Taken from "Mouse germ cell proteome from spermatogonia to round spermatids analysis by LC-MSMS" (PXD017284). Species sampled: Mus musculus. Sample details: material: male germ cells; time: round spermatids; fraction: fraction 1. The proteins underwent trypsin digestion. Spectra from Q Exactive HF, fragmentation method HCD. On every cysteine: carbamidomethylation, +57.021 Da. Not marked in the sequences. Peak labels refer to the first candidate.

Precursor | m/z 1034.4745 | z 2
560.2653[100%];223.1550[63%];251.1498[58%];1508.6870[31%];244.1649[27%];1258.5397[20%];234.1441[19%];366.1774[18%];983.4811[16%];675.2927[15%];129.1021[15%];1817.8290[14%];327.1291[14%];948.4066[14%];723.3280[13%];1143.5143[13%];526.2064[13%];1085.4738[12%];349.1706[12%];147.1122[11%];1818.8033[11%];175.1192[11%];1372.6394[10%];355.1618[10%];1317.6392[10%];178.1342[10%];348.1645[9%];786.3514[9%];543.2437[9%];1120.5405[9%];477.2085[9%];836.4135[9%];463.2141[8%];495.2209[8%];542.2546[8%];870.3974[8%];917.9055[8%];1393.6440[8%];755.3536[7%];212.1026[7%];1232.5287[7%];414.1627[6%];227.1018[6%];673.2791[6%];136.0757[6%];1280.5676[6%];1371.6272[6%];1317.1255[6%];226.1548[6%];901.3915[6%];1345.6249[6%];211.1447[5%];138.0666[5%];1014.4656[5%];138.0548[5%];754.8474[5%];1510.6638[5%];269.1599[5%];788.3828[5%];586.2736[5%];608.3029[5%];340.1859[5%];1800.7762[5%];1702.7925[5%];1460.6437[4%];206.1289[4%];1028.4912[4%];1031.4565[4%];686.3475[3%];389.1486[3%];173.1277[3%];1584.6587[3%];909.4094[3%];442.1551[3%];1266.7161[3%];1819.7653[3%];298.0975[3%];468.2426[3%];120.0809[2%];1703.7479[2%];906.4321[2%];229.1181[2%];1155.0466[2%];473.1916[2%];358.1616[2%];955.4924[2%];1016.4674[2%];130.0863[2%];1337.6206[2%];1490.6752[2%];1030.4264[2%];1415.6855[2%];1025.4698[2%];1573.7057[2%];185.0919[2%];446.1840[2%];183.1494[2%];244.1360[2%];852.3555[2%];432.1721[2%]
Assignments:
- 120.0809: imm. F
- 129.1021: y1-H2O
- 130.0863: y1-NH3
- 147.1122: y1
- 212.1026: PN internal
- 223.1550: a2
- 229.1181: LN[+0.9840] internal
- 234.1441: y2
- 251.1498: b2
- 298.0975: HC internal
- 327.1291: DPN internal
- 348.1645: b3-H2O
- 349.1706: y3
- 358.1616: LN[+0.9840]E internal
- 366.1774: b3
- 389.1486: CID internal
- 414.1627: PNDS internal
- 442.1551: DPND internal
- 446.1840: y4-NH3
- 463.2141: y4
- 477.2085: b4-H2O
- 495.2209: b4
- 526.2064: HCID internal
- 542.2546: y5-H2O
- 543.2437: y9^2+
- 560.2653: y5
- 608.3029: b5
- 675.2927: y6
- 723.3280: b6
- 754.8474: b12^2+
- 755.3536: b12^2+ 13C
- 788.3828: y7
- 836.4135: b7
- 909.4094: y15^2+
- 917.9055: b15^2+
- 948.4066: y8
- 955.4924: a8
- 983.4811: b8
- 1025.4698: precursor-H2O^2+
- 1085.4738: y9
- 1120.5405: b9
- 1232.5287: y10
- 1280.5676: b10
- 1345.6249: y11
- 1393.6440: b11
- 1460.6437: y12
- 1490.6752: b12-H2O
- 1508.6870: b12
- 1702.7925: y14
- 1800.7762: y15-NH3
Proposed peptide: HLN[+0.9840]EIDLFHCIDPNDSK (confidence 99%)
Chemical formula: C89H134N24O31S
Error: -1.1 ppm
Intensity explained: 67%
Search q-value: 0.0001
Species: Mus musculus
Measured neutral mass: 2066.934 Da
Order not shown by the fragments: H1-L2